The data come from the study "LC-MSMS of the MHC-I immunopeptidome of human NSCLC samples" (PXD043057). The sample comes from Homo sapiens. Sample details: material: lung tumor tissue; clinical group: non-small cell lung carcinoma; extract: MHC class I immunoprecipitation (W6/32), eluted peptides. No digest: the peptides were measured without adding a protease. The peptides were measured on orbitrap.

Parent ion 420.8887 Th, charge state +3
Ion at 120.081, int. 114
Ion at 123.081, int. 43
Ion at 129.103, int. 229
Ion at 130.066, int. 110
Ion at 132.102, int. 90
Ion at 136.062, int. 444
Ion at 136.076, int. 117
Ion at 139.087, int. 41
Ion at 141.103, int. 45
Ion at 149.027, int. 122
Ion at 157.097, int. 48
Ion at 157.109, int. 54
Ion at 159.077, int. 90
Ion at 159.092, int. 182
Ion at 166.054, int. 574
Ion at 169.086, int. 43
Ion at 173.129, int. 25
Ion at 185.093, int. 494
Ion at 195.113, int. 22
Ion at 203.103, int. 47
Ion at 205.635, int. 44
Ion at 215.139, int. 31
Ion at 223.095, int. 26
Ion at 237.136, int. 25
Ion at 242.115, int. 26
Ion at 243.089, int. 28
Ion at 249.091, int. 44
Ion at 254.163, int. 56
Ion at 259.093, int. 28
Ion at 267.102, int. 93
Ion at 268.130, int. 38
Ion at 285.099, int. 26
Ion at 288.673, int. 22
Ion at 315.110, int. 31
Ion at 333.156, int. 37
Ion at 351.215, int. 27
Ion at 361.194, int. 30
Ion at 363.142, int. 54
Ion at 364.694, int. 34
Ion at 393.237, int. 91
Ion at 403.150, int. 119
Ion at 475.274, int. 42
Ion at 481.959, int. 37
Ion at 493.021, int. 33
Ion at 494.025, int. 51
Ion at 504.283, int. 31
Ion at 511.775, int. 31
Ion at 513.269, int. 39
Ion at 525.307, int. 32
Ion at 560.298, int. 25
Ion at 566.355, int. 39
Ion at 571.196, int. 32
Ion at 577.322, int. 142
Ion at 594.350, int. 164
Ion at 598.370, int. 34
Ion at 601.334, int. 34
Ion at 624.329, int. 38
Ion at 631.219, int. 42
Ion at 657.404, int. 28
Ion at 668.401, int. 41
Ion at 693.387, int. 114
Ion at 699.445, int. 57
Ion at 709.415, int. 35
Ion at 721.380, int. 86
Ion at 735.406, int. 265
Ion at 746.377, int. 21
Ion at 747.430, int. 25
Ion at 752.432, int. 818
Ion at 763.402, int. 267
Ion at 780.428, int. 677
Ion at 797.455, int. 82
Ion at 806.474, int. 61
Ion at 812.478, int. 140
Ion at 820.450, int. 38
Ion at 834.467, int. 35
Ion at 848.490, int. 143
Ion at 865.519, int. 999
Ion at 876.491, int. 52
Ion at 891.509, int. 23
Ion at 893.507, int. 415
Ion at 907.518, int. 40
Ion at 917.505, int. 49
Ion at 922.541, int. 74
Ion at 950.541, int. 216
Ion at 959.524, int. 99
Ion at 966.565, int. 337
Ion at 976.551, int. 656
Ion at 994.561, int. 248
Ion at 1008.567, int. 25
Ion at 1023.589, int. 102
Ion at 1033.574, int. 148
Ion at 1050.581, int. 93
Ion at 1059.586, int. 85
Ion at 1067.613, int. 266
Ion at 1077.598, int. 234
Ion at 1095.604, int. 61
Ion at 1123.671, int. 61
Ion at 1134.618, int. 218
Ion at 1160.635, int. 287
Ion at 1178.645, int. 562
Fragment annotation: y1 (166.05), y2 (267.10), b2 (254.16), b3^2 (205.64), b5 (594.35), b6 (780.43), b7 (893.51), b8 (994.56), b9 (1095.60), y2-64 (203.10), y2-18 (249.09), b2-17 (237.14), b3-17 (393.24), b5-17 (577.32), b5-18^2 (288.67), b6-17 (763.40), b7-17 (876.49), b8-18 (976.55), b9-18 (1077.60), a5 (566.36), a6 (752.43), a7 (865.52), a8 (966.57), a9 (1067.61), int PRP (351.22), int PRPSW (624.33), immonium W (159.09)
Proposed sequence: RPRPSWITTM[+15.9949]
P(correct): 0.99
Elemental formula: C55H89N17O15S
Mass error: -0.2 ppm
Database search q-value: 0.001
Source protein: Lysosomal Pro-X carboxypeptidase (PRCP, P42785)
Location: 401-410
Taxon: Homo sapiens